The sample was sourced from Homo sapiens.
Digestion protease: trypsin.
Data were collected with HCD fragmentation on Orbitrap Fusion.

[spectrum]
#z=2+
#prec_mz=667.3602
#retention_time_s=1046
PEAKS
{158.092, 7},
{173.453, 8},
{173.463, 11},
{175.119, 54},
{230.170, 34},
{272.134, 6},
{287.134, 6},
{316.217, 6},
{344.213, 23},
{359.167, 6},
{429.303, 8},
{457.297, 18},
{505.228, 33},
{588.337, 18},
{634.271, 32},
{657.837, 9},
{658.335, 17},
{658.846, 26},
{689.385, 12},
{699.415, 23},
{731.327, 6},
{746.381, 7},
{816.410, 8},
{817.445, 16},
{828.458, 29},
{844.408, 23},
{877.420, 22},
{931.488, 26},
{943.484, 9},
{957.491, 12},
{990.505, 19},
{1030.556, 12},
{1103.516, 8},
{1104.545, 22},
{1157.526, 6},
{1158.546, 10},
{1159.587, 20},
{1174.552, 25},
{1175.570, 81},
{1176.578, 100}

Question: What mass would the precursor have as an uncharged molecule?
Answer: 1332.706 Da, the result of (m/z minus 1.00728) times 2.

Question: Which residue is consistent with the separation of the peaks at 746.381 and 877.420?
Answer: The gap equals 131.039 and corresponds to methionine (M), which has a residue mass of 131.040.

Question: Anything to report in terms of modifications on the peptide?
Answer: Yes, the peptide has a TMT 6/10/11-plex tag on the N-terminus.

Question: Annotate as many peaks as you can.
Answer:
y1+ +R	175.12
y6+	746.38
y7+ +M	877.42
y8+ +I	990.51
b1+ +(+229.16)-N	344.21
b2+ +I	457.30
b3+ +M	588.34
b4+ +T	689.39
b5+ +Q	817.45
b6+ +N	931.49
b7+ +V	1030.56
b8+ +E	1159.59
y1-NH3+	158.09
y2-NH3+	287.13
a1+	316.22
a2+	429.30
precursor-NH3++	658.85
intact tag	230.17

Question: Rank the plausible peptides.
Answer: (+229.16)-NIMTQNVER, almost certain
Probable second peptide in the scan: (+229.16)-C(+57.02)DEPILSNR [z=2] - b2+ 505.23, b3+ 634.27, y6+ 699.42, b4+ 731.33, y7+ 828.46, b5+ 844.41, y8+ 943.48, b6+ 957.49